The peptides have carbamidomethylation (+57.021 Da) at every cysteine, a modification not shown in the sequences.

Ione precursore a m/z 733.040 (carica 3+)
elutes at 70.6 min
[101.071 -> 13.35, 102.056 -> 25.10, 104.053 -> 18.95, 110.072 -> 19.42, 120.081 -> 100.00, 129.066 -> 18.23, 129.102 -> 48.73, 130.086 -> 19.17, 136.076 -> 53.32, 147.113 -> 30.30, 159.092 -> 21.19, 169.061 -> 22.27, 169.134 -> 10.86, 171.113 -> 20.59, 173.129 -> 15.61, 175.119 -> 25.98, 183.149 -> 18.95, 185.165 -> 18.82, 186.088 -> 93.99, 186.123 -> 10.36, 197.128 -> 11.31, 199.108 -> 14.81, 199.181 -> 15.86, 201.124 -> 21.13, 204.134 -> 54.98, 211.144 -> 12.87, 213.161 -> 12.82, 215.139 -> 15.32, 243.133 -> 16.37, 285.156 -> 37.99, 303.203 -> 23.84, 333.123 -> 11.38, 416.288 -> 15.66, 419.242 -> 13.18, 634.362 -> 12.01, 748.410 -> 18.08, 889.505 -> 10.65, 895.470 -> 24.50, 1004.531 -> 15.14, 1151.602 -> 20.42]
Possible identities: {"GQVLMSSELEEVFNSMLVGK": "90%"}
Mods: none | Formula: C95H157N23O32S2 | Bonds covered: 9 of 19 | Taxon: Homo sapiens | Measured neutral mass: 2196.098 Da
Annotated peaks: 147.113 -> y(1) +K | 204.134 -> y(2) +G | 303.203 -> y(3) +V | 416.288 -> y(4) +L | 634.362 -> y(6) +SM | 748.410 -> y(7) +N | 895.470 -> y(8) +F | 186.088 -> b(2) +GQ | 285.156 -> b(3) +V | 129.102 -> y(1)-H2O | 130.086 -> y(1)-NH3 | 186.123 -> y(2)-H2O | 169.061 -> b(2)-NH3 | 185.165 -> internal VL-CO | 213.161 -> internal VL | 215.139 -> internal EL-CO | 243.133 -> internal EL | 333.123 -> internal NSM | 101.071 -> imm Q | 102.056 -> imm E | 104.053 -> imm M | 120.081 -> imm F

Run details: Species sampled: Homo sapiens. Digestion protease: trypsin. The method of fragmentation was HCD.